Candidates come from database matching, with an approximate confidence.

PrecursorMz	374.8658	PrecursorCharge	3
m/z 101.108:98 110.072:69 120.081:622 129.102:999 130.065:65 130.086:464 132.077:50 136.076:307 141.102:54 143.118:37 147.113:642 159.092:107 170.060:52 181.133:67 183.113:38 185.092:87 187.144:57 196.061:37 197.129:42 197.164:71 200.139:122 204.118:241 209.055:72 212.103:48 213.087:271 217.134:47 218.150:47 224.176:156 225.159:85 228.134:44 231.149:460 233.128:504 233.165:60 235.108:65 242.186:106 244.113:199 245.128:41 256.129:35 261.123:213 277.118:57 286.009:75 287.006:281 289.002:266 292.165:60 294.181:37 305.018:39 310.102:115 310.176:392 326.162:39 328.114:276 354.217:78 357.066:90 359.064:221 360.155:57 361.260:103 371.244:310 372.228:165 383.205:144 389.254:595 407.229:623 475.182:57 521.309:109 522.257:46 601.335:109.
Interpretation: KLFPDDPYK - secure, 99%
Chemical formula: C54H79N11O15 | Calculated mass: 1121.5757 Da | Precursor error: -0.1 ppm | Share of listed intensity explained: 69% | Bond coverage: 6 of 8 | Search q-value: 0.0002 | Protein match: Glutathione S-transferase omega-1 (Gsto1, O09131) | Protein's organism: Mus musculus | Neutral mass: 1121.576 Da | Order taken from the database: K1-L2, P4-D5
Peak identities: 101.108 -> a1+, 120.081 -> Imm-F, 129.102 -> y1-H2O+, 130.086 -> y1-NH3+, 136.076 -> Imm-Y, 147.113 -> y1+, 185.092 -> PD-CO internal, 204.118 -> y3++, 213.087 -> PD internal, 217.134 -> FP-CO internal, 224.176 -> b2-H2O+, 225.159 -> b2-NH3+, 233.128 -> PY-CO internal, 242.186 -> b2+, 245.128 -> FP internal, 261.123 -> PY internal, 292.165 -> b5-H2O++, 310.176 -> y2+, 328.114 -> PDD internal, 360.155 -> FPD internal, 361.260 -> a3+, 371.244 -> b3-H2O+, 372.228 -> b3-NH3+, 389.254 -> b3+, 407.229 -> y3+, 475.182 -> FPDD internal, 522.257 -> y4+, 601.335 -> b5+

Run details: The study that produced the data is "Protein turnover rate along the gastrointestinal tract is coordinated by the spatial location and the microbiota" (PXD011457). The biological source of the sample is Mus musculus. Conditions of this sample: fraction: SAX fraction pH 11. Peptides were generated by digestion with trypsin. The data were collected using HCD fragmentation.